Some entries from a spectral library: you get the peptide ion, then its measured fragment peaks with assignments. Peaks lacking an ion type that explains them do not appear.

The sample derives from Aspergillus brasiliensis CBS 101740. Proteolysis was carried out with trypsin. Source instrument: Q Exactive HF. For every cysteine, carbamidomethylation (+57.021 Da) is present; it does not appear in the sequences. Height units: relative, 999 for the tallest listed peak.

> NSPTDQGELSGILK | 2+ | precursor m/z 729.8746
[129.102, 559] "y1-H2O"
[130.086, 182] "y1-NH3"
[147.112, 447] "y1"
[171.112, 283] "int GI"
[174.087, 525] "a2"
[199.106, 271] "int PT"
[260.197, 299] "y2"
[430.300, 260] "y4"
[517.332, 318] "y5"
[629.336, 999] "y12++"
[816.482, 548] "y8"
[944.531, 255] "y9"
[1059.563, 427] "y10"
[1160.602, 288] "y11"
[1257.668, 212] "y12"
Confidence: 99%

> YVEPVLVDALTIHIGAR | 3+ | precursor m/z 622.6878
[136.075, 897] "immonium Y"
[169.133, 275] "int PV-CO"
[175.119, 153] "y1"
[185.164, 151] "int VL-CO"
[197.128, 387] "int PV"
[213.158, 101] "int VL"
[235.144, 999] "a2"
[263.140, 362] "b2"
[303.177, 164] "y3"
[416.263, 173] "y4"
[553.316, 253] "y5"
[583.328, 124] "y11++"
[767.452, 368] "y7"
[880.532, 192] "y8"
[951.571, 216] "y9"
[1066.597, 466] "y10"
[1165.662, 384] "y11"
[1278.753, 221] "y12"
Confidence: 99%